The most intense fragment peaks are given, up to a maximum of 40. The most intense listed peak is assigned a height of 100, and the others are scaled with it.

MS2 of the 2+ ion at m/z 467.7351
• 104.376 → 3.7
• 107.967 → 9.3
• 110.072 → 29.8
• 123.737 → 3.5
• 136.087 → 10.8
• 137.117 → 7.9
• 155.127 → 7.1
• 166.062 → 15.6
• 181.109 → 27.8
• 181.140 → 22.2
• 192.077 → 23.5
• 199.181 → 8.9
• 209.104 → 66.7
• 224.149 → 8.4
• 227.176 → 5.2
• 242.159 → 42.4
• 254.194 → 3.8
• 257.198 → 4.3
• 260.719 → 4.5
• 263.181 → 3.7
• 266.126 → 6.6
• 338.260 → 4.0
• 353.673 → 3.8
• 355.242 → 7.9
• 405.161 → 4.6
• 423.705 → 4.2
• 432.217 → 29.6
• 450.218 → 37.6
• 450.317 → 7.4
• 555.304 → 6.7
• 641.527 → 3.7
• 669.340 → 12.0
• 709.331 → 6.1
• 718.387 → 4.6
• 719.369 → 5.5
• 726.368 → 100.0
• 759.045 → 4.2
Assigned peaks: 181.140 -> y(1) +R(+6.02) | 555.304 -> y(5) | 669.340 -> y(6) +N | 726.368 -> y(7) +G | 432.217 -> y(8)^2+ +H | 209.104 -> b(2) +AH | 266.126 -> b(3) +G | 263.181 -> y(2)-17 | 423.705 -> y(8)-17^2+ | 181.109 -> a(2) | 110.072 -> immonium H
Putative peptide: AHGNSGMVR(+6.02)
Estimated confidence: 99%
Other possibilities: nothing close
PTMs: a heavy SILAC label on R9; Precursor error: +1.1 ppm; Intensity explained: 55%; Cleavages seen: 5 of 8; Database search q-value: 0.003; From protein: Large ribosomal subunit protein eL33 (RPL35A, P18077); Position in protein: 77-85; Protein's organism: Homo sapiens; Order not shown by the fragments: S5-V8

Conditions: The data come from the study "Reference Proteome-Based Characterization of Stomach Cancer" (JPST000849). The specimen is from Homo sapiens. Sample details: strain: MKN-74; material: cells; health: stomach cancer; fraction: fraction 7. Protein digestion was performed with trypsin. Instrument = Q Exactive; fragmentation = HCD.